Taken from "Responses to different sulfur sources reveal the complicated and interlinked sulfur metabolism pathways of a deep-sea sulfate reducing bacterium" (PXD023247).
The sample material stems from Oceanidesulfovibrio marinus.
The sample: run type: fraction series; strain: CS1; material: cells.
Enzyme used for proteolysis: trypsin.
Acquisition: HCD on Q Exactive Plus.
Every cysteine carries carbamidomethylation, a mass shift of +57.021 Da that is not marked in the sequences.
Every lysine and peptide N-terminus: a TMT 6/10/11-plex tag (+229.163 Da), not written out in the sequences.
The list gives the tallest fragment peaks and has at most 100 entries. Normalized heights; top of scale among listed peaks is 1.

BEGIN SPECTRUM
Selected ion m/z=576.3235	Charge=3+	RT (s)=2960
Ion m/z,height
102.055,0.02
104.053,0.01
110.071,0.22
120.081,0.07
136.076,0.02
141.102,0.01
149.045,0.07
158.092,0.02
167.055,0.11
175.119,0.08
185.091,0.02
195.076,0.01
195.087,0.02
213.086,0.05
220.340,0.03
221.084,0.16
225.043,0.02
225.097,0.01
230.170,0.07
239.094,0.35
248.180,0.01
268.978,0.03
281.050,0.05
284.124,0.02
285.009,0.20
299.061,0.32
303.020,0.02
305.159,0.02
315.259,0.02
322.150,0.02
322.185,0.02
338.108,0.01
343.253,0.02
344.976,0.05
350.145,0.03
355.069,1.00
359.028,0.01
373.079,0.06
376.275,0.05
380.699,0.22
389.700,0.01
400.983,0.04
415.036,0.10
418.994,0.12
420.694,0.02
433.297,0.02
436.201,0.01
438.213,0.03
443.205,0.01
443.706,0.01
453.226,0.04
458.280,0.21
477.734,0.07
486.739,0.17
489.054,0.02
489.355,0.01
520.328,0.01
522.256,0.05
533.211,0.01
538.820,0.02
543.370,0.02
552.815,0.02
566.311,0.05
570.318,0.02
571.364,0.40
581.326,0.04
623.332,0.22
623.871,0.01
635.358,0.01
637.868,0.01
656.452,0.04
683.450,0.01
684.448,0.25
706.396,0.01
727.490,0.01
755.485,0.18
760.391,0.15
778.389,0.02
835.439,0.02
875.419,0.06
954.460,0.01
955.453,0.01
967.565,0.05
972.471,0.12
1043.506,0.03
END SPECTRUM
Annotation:
m/z 175.119: y1
m/z 322.185: y2
m/z 453.226: y3
m/z 566.311: y4
m/z 623.332: y5
m/z 760.391: y6
m/z 380.699: y6++
m/z 875.419: y7
m/z 438.213: y7++
m/z 972.471: y8
m/z 486.739: y8++
m/z 1043.506: y9
m/z 522.256: y9++
m/z 343.253: b1
m/z 458.280: b2
m/z 571.364: b3
m/z 684.448: b4
m/z 755.485: b5
m/z 967.565: b7
m/z 552.815: b8++
m/z 581.326: b9++
m/z 637.868: b10++
m/z 158.092: y1-NH3
m/z 305.159: y2-NH3
m/z 436.201: y3-NH3
m/z 954.460: y8-H2O
m/z 477.734: y8-H2O++
m/z 315.259: a1
m/z 543.370: a3
m/z 656.452: a4
m/z 727.490: a5
m/z 570.318: prec-H2O+++
m/z 185.091: internal PD-CO
m/z 195.087: internal HG
m/z 213.086: internal PD
m/z 284.124: internal APD
m/z 350.145: internal PDH
m/z 104.053: Imm-M
m/z 110.071: Imm-H
m/z 120.081: Imm-F
m/z 230.170: tag ion
Leading candidate: IDLIAPDHGLMFR - 99%
Mods: only the fixed ones; Calculated monoisotopic mass: 1725.9439 Da; Error: +2.8 ppm; Explained intensity: 50%; Cleavages seen: 12 of 12; Organism: Oceanidesulfovibrio marinus